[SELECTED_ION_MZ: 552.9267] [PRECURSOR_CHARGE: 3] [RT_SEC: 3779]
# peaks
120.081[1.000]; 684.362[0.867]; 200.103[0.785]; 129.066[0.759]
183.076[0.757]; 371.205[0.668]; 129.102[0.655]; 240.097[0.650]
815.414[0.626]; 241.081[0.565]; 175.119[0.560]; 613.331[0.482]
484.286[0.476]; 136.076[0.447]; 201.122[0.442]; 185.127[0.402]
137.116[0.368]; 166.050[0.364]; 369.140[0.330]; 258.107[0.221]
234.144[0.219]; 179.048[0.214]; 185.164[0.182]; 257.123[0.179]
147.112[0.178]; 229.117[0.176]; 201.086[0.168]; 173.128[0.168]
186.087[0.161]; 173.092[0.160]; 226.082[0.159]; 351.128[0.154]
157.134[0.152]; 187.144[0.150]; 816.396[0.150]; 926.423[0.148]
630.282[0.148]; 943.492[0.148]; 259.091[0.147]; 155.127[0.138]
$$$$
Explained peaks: y6 = 684.362; b2 = 200.103; b2-NH3 = 183.076; y3 = 371.205; y1-H2O = 129.102; y7 = 815.414; y5 = 613.331; y4 = 484.286; y2 = 234.144; y1 = 147.112; y8-NH3 = 926.423
Top candidate: AQEQQ(deam)QQMAELHSK
Match confidence: very low, 35%
Other possibilities: AQEQ(deam)QQQMAELHSK - very low, 25%; AQEQQQ(deam)QMAELHSK - very low, 25%; AQEQQQQ(deam)MAELHSK - very low, 10%
The peaks do not settle the modification site.
Protein match: Ribosome-binding protein 1 (RRBP1, Q9P2E9)
Protein's organism: Homo sapiens
Observed mass: 1655.758 Da

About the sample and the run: The origin of the sample is Homo sapiens. Recorded for this sample: method: SILAC spike-in standard, Q Exactive LC-MS/MS. The digestion used trypsin. The peptide ions were fragmented by HCD.